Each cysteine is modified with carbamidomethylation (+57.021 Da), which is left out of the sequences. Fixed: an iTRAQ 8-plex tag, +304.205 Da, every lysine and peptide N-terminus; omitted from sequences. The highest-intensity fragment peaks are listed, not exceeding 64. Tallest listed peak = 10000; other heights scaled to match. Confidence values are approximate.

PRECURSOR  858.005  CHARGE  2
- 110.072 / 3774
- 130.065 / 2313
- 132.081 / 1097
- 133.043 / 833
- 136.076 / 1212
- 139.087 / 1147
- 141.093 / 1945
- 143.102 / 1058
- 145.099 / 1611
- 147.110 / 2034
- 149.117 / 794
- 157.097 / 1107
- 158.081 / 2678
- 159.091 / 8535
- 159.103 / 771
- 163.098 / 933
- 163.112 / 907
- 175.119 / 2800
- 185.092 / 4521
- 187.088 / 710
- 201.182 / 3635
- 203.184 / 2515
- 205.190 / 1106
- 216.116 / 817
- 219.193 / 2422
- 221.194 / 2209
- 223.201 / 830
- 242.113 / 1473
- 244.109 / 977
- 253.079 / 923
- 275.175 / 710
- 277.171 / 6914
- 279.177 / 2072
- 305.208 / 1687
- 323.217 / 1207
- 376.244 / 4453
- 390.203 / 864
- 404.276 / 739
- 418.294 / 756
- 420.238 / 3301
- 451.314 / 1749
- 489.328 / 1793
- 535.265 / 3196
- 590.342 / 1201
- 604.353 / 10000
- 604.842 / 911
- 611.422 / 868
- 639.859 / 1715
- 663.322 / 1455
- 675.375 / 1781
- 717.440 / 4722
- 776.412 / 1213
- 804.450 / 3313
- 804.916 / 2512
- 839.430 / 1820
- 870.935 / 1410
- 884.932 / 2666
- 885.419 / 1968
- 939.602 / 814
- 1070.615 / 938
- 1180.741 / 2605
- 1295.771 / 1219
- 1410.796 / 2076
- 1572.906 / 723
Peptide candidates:
1) DDGAIVTQPLILR [90%]
Elemental formula: C69[13C]7H131N20[15N]O23
Calculated monoisotopic mass: 1713.9932 Da
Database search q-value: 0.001
From protein: Carboxylic ester hydrolase (C7M84_006599, A0A423TEM6)
Protein's organism: Penaeus vannamei
Residues the ladder does not order: G3-A4, V6-Q8, P9-L12
Matched peaks:
175.119 y1+
420.238 b1+
535.265 b2+
611.422 y5+
663.322 b4+
776.412 b5+
939.602 y8+
1180.741 y11+
1295.771 y12+
1410.796 b11-NH3+

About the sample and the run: The sample comes from Penaeus vannamei. Recorded for this sample: material: hepatopancreas; treatment: white spot syndrome virus infection; time: 12 h post infection. Digest: trypsin. The instrument was Q Exactive HF.